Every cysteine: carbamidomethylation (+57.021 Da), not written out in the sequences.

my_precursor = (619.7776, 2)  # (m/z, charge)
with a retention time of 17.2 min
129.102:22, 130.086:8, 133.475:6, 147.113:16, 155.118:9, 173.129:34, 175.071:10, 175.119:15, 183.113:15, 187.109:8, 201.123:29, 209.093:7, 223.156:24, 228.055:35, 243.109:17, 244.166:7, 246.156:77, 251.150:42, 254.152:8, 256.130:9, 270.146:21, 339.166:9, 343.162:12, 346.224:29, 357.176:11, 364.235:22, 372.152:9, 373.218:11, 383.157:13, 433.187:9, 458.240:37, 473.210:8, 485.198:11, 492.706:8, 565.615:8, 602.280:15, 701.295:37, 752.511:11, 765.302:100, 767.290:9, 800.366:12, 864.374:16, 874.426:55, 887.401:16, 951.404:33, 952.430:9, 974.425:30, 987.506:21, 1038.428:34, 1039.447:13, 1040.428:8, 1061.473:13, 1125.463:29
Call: LSSSVM(+15.99)CPDAR, 99%
PTMs: oxidation on M6
Theoretical neutral mass: 1237.5431 Da
Precursor error: -2.0 ppm
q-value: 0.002
Measured neutral mass: 1237.541 Da
Specificity: one end was not made by the enzyme
Order not fixed by the main ion series: M6-C7, P8-D9
Assigned peaks: y1 175.12 | y2 246.16 | y4 458.24 | y6 765.30 | y6++ 383.16 | y7 864.37 | y8 951.40 | y9 1038.43 | y10 1125.46 | b2 201.12 | y7-CH4SO 800.37 | y8-CH4SO 887.40 | y10-CH4SO 1061.47 | b2-H2O 183.11 | b3-H2O 270.15 | b4-H2O 357.18 | a2 173.13 | int(SS) 175.07 | int(SV) 187.11

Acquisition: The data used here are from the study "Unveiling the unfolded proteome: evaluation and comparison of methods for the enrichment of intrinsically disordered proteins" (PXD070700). Sample: Homo sapiens. Sample conditions: strain: MDA-MB-231; material: cells; health: breast adenocarcinoma; medium: DMEM with 10% fetal bovine serum; extract: perchloric acid extraction (5%). For digestion, trypsin was used. For these measurements the instrument was Orbitrap Exploris 240 and fragmentation was done by HCD.